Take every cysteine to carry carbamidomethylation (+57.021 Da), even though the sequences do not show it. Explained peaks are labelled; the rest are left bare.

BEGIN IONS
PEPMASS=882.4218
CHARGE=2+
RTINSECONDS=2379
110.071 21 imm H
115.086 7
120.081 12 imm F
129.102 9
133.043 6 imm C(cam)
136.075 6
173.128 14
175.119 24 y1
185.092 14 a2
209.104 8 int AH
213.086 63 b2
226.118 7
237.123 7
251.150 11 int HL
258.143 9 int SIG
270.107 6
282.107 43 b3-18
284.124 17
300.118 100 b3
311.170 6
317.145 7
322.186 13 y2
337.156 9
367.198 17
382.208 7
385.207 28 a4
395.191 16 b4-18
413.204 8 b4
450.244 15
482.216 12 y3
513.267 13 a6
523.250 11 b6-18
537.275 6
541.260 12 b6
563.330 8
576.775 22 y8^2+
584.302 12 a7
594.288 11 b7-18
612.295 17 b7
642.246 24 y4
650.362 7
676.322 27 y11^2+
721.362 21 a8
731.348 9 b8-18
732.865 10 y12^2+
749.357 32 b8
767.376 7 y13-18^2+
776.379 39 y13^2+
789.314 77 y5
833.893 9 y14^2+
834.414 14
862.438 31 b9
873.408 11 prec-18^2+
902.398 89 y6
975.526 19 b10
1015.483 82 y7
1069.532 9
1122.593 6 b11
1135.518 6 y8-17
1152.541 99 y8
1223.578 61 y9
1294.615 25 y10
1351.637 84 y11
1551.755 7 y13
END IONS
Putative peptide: PDSIGAAHLIFCCFR (very strong)
Modified residues: only the fixed ones
Molecular formula: C78H118N22O21S2
Matched intensity: 88%
Bonds covered: 14 of 14
Protein: Secreted Ly-6/uPAR-related protein 1 (SLURP1, P55000)
Species: Homo sapiens
Precursor neutral mass: 1762.829 Da
Stretches of unproven order: none

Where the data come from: The material is from Homo sapiens. Sample conditions: material: urine; clinical group: healthy; extract: protein fraction (ultrafiltration retentate, digested); fraction: fraction 6; method: LC-MS/MS, Q Exactive. The method of fragmentation was HCD.